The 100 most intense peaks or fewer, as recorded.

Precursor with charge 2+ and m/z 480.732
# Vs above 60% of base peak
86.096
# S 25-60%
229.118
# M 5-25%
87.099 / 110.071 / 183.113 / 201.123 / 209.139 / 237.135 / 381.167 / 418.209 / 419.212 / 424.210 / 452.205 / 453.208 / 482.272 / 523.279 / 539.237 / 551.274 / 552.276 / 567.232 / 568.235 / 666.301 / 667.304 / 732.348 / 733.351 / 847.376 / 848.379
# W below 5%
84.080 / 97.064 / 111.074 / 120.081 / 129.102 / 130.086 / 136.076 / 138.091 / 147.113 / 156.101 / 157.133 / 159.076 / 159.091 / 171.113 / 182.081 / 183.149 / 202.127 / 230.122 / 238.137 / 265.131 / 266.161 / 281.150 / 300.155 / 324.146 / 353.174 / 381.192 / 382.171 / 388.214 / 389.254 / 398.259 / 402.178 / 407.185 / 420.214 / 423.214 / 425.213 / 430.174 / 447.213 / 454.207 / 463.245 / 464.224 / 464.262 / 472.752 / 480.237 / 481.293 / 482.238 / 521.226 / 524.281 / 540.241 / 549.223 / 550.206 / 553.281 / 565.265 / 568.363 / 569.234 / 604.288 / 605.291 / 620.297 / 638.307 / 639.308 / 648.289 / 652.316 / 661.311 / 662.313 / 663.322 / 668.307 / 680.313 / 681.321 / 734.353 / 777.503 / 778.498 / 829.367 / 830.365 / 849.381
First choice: IDAGWHVY (prob. 0.99)
Chemical formula: C46H61N11O12
Share of listed intensity explained: 62%
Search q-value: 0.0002
Measured neutral mass: 959.449 Da
Residues the ladder does not order: none
Annotation: immonium L/I 86.10, immonium L/I isotope 87.10, immonium H 110.07, immonium H isotope 111.07, immonium Y 136.08, immonium W 159.09, y(1) 182.08, a(2) 201.12, a(2) isotope 202.13, int(HV-CO) 209.14, b(2) 229.12, b(2) isotope 230.12, int(HV) 237.14, int(HV) isotope 238.14, y(2) 281.15, b(3) 300.16, int(WH) 324.15, int(GWH) 381.17, b(7)-H2O²⁺ 381.19, int(GWH) isotope 382.17, y(3) 418.21, y(3) isotope 419.21, y(3) 2nd isotope 420.21, int(WHV) 423.21, int(DAGW) 430.17, int(AGWH) 452.21, int(AGWH) isotope 453.21, int(AGWH) 2nd isotope 454.21, int(GWHV) 480.24, y(4) 604.29, y(4) isotope 605.29, a(6) 652.32, y(5) 661.31, b(6) 680.31, y(6) 732.35, y(6) isotope 733.35, y(6) 2nd isotope 734.35, y(7)-H2O 829.37, y(7) 847.38

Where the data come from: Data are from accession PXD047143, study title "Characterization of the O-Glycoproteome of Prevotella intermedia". The sample material stems from Prevotella intermedia ATCC 25611 = DSM 20706. Conditions of this sample: strain: ATCC 25611. Proteins were cut into peptides with trypsin. Run on Orbitrap Fusion Lumos.